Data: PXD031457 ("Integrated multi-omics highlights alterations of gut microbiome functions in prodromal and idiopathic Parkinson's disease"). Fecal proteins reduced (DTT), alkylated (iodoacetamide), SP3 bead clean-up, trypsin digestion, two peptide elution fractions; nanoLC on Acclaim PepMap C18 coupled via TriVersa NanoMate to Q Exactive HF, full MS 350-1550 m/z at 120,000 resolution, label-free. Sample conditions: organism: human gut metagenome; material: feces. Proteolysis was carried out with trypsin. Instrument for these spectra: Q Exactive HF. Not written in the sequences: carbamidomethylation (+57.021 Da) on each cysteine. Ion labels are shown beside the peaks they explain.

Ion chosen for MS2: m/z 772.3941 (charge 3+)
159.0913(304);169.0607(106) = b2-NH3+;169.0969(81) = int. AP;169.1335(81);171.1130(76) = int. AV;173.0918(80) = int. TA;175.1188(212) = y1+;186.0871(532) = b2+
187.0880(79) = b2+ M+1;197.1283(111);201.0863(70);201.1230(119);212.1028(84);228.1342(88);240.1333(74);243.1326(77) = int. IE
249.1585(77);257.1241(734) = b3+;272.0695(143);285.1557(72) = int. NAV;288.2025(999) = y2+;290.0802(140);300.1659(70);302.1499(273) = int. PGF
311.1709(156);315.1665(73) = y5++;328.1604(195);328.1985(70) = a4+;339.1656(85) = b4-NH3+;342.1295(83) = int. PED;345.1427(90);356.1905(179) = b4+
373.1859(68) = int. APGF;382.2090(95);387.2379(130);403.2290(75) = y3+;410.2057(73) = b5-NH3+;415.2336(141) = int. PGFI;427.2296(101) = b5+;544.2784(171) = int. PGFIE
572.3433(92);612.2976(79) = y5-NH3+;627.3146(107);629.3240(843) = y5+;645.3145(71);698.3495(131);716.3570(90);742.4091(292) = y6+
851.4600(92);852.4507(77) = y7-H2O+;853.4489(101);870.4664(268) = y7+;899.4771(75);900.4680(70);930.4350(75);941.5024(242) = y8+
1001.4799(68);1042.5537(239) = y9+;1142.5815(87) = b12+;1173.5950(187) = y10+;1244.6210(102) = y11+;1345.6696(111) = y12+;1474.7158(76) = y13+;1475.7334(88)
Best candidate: ANAVAPGFIETAMTAQLPEDIR [99%]
Modifications: none
Formula: C101H163N27O33S
Mass error: -1.0 ppm
Order taken from the database: A1-N2, P6-I9, P18-E19